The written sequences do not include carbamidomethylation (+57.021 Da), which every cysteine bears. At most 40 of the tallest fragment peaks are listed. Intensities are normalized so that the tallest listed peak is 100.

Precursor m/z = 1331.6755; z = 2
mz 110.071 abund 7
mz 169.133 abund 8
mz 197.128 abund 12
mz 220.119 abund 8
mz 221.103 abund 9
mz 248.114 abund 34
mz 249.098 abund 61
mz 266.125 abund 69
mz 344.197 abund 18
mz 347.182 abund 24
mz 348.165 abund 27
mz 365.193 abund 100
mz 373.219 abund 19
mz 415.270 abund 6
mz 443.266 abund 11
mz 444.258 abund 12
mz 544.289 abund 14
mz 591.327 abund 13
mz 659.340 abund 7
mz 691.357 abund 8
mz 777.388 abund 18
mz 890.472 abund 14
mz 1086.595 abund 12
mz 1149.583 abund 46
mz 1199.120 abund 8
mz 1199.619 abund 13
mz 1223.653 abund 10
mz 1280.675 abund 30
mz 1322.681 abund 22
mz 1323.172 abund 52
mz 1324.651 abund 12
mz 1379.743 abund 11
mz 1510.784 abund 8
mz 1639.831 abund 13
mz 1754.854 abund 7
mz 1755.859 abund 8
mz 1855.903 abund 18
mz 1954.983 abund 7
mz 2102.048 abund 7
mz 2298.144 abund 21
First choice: QHVPVFVTDEMVGHK[Crotonyl]LGEFAPTR, almost certain
Chemical formula: C121H184N32O34S
Calculated monoisotopic mass: 2661.3373 Da
Explained intensity: 96%
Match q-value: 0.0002
Protein: Small ribosomal subunit protein uS19 (rpsS, P0A7U5)
Taxon: Escherichia coli
Fragment assignments:
mz 110.071 abund 7 [Imm-H]
mz 169.133 abund 8 [internal VP-CO]
mz 197.128 abund 12 [internal VP]
mz 220.119 abund 8 [n/a]
mz 221.103 abund 9 [n/a]
mz 248.114 abund 34 [b2-H2O]
mz 249.098 abund 61 [b2-NH3]
mz 266.125 abund 69 [b2]
mz 344.197 abund 18 [internal PVF]
mz 347.182 abund 24 [b3-H2O]
mz 348.165 abund 27 [b3-NH3]
mz 365.193 abund 100 [b3]
mz 373.219 abund 19 [y3]
mz 415.270 abund 6 [n/a]
mz 443.266 abund 11 [internal VPVF]
mz 444.258 abund 12 [y4]
mz 544.289 abund 14 [b5-NH3]
mz 591.327 abund 13 [y5]
mz 659.340 abund 7 [internal PVFVTD]
mz 691.357 abund 8 [b6-NH3]
mz 777.388 abund 18 [y7]
mz 890.472 abund 14 [y8]
mz 1086.595 abund 12 [y9]
mz 1149.583 abund 46 [y20++]
mz 1199.120 abund 8 [y21++]
mz 1199.619 abund 13 [y21++ M+1]
mz 1223.653 abund 10 [y10]
mz 1280.675 abund 30 [y11]
mz 1322.681 abund 22 [prec-H2O++]
mz 1323.172 abund 52 [prec-NH3++]
mz 1324.651 abund 12 [n/a]
mz 1379.743 abund 11 [y12]
mz 1510.784 abund 8 [y13]
mz 1639.831 abund 13 [y14]
mz 1754.854 abund 7 [y15]
mz 1755.859 abund 8 [b15-NH3]
mz 1855.903 abund 18 [y16]
mz 1954.983 abund 7 [y17]
mz 2102.048 abund 7 [y18]
mz 2298.144 abund 21 [y20]

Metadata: Organism: Escherichia coli. Sample details: material: whole-cell protein; genotype: wild type; extract: crotonyl-lysine peptide enrichment. Peptides were generated by digestion with trypsin. The instrument in this experiment was Q Exactive; ions were fragmented by HCD.